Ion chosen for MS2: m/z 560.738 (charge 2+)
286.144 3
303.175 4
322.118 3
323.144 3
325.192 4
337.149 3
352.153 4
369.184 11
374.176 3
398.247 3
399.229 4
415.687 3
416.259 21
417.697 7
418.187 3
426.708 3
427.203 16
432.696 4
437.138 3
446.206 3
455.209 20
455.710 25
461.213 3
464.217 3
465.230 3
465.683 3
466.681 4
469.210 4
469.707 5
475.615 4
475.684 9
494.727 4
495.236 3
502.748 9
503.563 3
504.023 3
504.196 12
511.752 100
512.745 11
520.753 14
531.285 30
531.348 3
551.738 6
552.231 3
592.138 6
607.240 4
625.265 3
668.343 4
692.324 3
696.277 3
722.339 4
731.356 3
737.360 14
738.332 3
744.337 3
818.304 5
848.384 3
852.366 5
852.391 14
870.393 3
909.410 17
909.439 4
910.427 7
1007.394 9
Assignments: 286.144 is b3, 303.175 is y2, 369.184 is y6-H3PO4²⁺, 398.247 is y3-H2O, 399.229 is y3-NH3, 416.259 is y3, 426.708 is y7-H3PO4²⁺, 455.209 is y8-H3PO4²⁺, 466.681 is y7-H2O²⁺, 475.684 is y7²⁺, 504.196 is y8²⁺, 511.752 is precursor-H3PO4²⁺, 531.285 is y4, 551.738 is precursor-H2O²⁺, 552.231 is precursor-NH3²⁺, 607.240 is b6-H3PO4, 668.343 is y5, 737.360 is y6-H3PO4, 818.304 is b7, 848.384 is b8-H3PO4, 852.391 is y7-H3PO4, 909.410 is y8-H3PO4, 1007.394 is y8
Call: LGDS(+79.97)HDLQR
Confidence in the match: near certain, 99%
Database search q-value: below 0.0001
Source protein: Spectrin alpha chain, non-erythrocytic 1 (SPTAN1, Q13813)
Taxon: Homo sapiens
Measured neutral mass: 1119.461 Da

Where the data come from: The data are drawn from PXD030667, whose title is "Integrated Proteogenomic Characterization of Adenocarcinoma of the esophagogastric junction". The analysed material came from Homo sapiens. Protein cleavage by trypsin. Instrument of acquisition: autoflex.